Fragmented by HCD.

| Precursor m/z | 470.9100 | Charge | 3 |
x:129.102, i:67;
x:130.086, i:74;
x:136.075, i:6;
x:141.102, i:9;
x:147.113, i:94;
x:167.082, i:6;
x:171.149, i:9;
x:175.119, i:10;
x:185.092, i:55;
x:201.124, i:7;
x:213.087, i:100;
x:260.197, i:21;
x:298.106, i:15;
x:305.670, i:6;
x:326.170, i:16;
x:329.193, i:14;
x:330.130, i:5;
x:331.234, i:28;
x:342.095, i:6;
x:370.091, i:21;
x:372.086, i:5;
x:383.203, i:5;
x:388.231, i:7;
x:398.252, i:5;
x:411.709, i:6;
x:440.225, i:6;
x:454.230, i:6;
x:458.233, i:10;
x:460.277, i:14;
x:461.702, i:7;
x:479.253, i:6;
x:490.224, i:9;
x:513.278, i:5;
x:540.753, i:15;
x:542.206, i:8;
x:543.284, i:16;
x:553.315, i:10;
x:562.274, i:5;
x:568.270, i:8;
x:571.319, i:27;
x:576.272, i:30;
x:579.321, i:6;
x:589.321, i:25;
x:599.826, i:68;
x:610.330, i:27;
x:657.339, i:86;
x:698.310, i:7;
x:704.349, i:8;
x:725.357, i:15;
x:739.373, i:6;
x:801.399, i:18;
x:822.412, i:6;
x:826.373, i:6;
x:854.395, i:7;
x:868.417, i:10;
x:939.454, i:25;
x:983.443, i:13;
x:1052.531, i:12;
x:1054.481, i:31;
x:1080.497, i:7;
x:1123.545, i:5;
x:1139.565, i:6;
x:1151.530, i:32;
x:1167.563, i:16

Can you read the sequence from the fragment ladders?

Precursor m/z 470.9100 at 3+ works out to 1409.708 Da neutral mass.

The y series goes from the C-terminus, and its starting value is water plus a proton (19.018):
y1 147.113: +128.095 = K
y2 260.197: +113.084 = L/I
y3 331.234: +71.037 = A
y4 460.277: +129.043 = E
y5 589.321: +129.044 = E
y6 704.349: +115.028 = D
y7 801.399: +97.050 = P
Between the last y ion and the whole peptide (MH+): 609.32 = a stretch that the mass alone does not identify

b-ion series, N-terminus onward, starting at 1.007 (a proton):
b2 213.087: +212.080 = a gap (could be D + P, in either order)
b3 326.170: +113.083 = L/I
b4 454.230: +128.060 = Q
b5 610.330: +156.100 = R
b7 822.412: +212.082 = a gap (could be D + P, in either order)
b9 1080.497: +258.085 = maybe E + E
b10 1151.530: +71.033 = A
The last b ion falls 241.17 short of MH+ minus water, which corresponds to a gap (could be K + L/I, in either order)

Together the steps give <212.080>LQRPDEEALK, with each open stretch written as its mass. L = Leu or Ile.

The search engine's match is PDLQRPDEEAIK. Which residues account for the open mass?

- PD: calculated 212.080, observed 212.080
Whole peptide: calculated 1409.715 Da, measured 1409.708.

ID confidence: confident
Annotation: 129.102: y1-H2O, 130.086: y1-NH3, 147.113: y1, 185.092: a2, 213.087: b2, 260.197: y2, 305.670: b5 2+, 326.170: b3, 330.130: int(EEA), 331.234: y3, 398.252: int(LQR), 411.709: b7 2+, 454.230: b4, 460.277: y4, 479.253: y8 2+, 513.278: int(DLQR), 540.753: b9 2+, 542.206: int(PDEEA), 543.284: y9 2+, 576.272: b10 2+, 589.321: y5, 599.826: y10 2+, 610.330: b5, 657.339: y11 2+, 704.349: y6, 801.399: y7, 822.412: b7, 1080.497: b9, 1123.545: a10, 1151.530: b10